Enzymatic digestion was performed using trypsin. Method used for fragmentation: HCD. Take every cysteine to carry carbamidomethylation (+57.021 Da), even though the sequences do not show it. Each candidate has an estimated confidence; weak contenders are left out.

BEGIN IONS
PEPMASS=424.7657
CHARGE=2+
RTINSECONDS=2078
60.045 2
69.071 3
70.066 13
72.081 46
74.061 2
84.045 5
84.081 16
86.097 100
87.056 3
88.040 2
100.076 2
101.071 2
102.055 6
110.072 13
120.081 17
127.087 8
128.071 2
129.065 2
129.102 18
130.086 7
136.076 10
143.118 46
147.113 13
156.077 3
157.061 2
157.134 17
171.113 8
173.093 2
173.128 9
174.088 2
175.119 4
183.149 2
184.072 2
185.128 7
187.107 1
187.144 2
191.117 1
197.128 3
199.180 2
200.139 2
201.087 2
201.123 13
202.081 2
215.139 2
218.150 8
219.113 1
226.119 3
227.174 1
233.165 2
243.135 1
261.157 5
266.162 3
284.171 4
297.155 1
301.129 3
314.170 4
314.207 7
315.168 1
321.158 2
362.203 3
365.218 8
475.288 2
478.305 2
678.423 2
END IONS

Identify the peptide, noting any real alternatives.
AVSLIFAK
P(correct): 0.90
Other contenders: none

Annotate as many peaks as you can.
ion	m/z
y1	147.11
y2	218.15
y3	365.22
y4	478.31
y6	678.42
b2	171.11
y1-H2O	129.10
y1-NH3	130.09
y2-H2O	200.14
y2-NH3	201.12
a2	143.12
int(VS)	187.11
int(FA-CO)	191.12
int(LI-CO)	199.18
int(FA)	219.11
int(LI)	227.17
int(SLI)	314.21
imm(S)	60.05
imm(V)	72.08
imm(K-NH3)	84.08
imm(L/I)	86.10
imm(F)	120.08

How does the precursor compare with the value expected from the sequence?
The computed m/z is 424.7656; the error is therefore +0.1 ppm.

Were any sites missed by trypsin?
No, none.

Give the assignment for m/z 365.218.
m/z 365.218 represents y3, namely the last 3 residues (FAK), charge 1+.